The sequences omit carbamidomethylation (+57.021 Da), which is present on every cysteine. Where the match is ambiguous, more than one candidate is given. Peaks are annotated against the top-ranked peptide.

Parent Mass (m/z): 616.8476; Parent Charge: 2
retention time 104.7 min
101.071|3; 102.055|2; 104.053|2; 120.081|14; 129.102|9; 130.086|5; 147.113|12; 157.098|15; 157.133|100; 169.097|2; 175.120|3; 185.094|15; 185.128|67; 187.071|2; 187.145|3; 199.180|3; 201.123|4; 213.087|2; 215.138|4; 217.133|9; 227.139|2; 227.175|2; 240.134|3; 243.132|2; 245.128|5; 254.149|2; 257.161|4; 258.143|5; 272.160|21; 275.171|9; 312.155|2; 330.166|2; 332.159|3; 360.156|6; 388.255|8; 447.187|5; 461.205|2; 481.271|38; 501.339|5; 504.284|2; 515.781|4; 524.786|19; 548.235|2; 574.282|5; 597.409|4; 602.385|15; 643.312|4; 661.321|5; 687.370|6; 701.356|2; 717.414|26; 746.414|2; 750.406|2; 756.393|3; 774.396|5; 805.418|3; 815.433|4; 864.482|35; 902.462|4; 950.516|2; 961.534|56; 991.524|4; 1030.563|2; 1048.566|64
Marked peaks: 147.113 is y1 +K, 275.171 is y2 +Q, 388.255 is y3 +L, 501.339 is y4 +L, 602.385 is y5 +T, 717.414 is y6 +D, 864.482 is y7 +F, 961.534 is y8 +P, 481.271 is y8^2+, 1048.566 is y9 +S, 524.786 is y9^2+, 185.128 is b2 +AI, 272.160 is b3 +S, 129.102 is y1-H2O, 130.086 is y1-NH3, 257.161 is y2-H2O, 258.143 is y2-NH3, 1030.563 is y9-H2O, 515.781 is y9-H2O^2+, 254.149 is b3-H2O, 157.133 is a2, 187.145 is TL-CO internal, 199.180 is LL-CO internal, 201.123 is IS internal, 215.138 is TL internal, 217.133 is PF-CO internal, 227.175 is LL internal, 245.128 is PF internal, 312.155 is DTL-H2O internal, 330.166 is DTL internal, 332.159 is SPF internal, 360.156 is PFD internal, 447.187 is SPFD internal, 461.205 is PFDT internal, 574.282 is PFDTL internal, 687.370 is PFDTLL internal, 101.071 is Q immonium, 120.081 is F immonium
Peptide: AISPFDTLLQK
Reliability: 50%
Competing matches: ALSPFDTLLQK [50%]
Observed mass: 1231.681 Da

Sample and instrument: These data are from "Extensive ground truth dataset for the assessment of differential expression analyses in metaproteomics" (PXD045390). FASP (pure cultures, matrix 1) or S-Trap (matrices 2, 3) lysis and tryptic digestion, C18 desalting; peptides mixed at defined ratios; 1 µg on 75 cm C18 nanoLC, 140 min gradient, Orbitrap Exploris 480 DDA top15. The digesting enzyme was trypsin. Spectra from Orbitrap Exploris 480, fragmentation method HCD.